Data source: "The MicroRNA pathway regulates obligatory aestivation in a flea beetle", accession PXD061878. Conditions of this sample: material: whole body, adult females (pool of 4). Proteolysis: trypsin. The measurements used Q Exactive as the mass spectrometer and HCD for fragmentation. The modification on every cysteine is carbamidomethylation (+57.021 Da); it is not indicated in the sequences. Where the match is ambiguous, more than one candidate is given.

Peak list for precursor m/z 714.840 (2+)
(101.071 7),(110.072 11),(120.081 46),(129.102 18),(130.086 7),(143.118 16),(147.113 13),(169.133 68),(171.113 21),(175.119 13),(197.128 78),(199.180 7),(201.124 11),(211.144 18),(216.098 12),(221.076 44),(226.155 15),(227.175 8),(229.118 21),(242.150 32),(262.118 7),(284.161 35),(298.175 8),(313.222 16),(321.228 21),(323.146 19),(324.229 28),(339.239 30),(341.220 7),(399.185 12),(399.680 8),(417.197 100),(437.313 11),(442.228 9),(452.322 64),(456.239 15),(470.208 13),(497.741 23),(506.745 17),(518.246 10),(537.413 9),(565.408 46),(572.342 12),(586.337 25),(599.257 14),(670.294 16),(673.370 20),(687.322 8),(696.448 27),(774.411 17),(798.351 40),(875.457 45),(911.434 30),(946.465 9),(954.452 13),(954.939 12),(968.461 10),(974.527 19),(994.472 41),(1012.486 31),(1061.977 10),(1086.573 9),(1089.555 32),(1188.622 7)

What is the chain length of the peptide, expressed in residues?
It has 13 residues.

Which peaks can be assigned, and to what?
221.076 y(2)
417.197 y(4)
518.246 y(5)
323.146 b(3)
599.257 b(5)
670.294 b(6)
798.351 b(7)
399.680 b(7)++
911.434 b(8)
1012.486 b(9)
506.745 b(9)++
399.185 y(4)-H2O
994.472 b(9)-H2O
497.741 b(9)-H2O++
284.161 int PVS
298.175 int TPV
442.228 int EAQL
101.071 imm(Q)
110.072 imm(H)
120.081 imm(F)

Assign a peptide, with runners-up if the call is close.
NAHFEAQLTPVSD (secure, 99%)

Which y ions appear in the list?
y2, y4 and y5.

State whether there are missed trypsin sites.
The peptide contains none.